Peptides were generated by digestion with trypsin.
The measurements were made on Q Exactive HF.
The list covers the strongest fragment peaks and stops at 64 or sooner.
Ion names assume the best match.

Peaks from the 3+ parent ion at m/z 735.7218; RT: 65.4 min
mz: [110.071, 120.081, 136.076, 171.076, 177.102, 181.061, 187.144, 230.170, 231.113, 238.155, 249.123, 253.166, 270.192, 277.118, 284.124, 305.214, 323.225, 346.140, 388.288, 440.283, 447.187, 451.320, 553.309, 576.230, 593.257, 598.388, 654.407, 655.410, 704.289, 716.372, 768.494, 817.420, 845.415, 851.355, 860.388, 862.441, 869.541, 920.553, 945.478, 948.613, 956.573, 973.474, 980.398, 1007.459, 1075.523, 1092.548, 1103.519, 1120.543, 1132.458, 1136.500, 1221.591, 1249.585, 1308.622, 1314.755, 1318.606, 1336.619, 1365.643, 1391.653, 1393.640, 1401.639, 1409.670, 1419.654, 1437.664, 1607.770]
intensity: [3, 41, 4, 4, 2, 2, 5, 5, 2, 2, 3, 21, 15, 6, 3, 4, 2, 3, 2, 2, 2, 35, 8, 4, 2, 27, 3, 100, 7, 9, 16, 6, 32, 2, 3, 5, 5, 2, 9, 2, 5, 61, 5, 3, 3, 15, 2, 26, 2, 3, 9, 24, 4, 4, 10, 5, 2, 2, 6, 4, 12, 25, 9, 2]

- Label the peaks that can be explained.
  y3+ at 655.41 | b8+ at 973.47 | Imm-F at 120.08 | y1+ at 451.32 | b7+ at 845.42 | y2+ at 598.39 | b9+ at 1120.54 | b12-H2O+ at 1419.65 | b10+ at 1249.59 | b2-NH3+ at 253.17 | y4+ at 768.49 | a9+ at 1092.55 | b2+ at 270.19 | a12+ at 1409.67 | b11-H2O+ at 1318.61 | a8+ at 945.48 | b6+ at 716.37 | a10+ at 1221.59 | b12+ at 1437.66 | b5+ at 553.31 | internal-PGEYEQ at 704.29 | internal-FE at 277.12 | a7+ at 817.42 | y6+ at 956.57 | b11+ at 1336.62 | y5+ at 869.54 | a11+ at 1308.62 | tag ion at 305.21 | Imm-Y at 136.08 | internal-PGEYE at 576.23 | internal-PGE at 284.12 | internal-FE-CO at 249.12 | internal-PGEY at 447.19 | b9-NH3+ at 1103.52 | b14+ at 1607.77

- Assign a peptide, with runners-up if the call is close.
  IRPGEYEQFESTIGFK[+304.2071]
Match confidence: 99%

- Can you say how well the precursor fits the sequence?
  The deviation from the calculated m/z of 735.7219 is -0.1 ppm.

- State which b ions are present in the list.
  b2, b5, b6, b7, b8, b9, b10, b11, b12 and b14.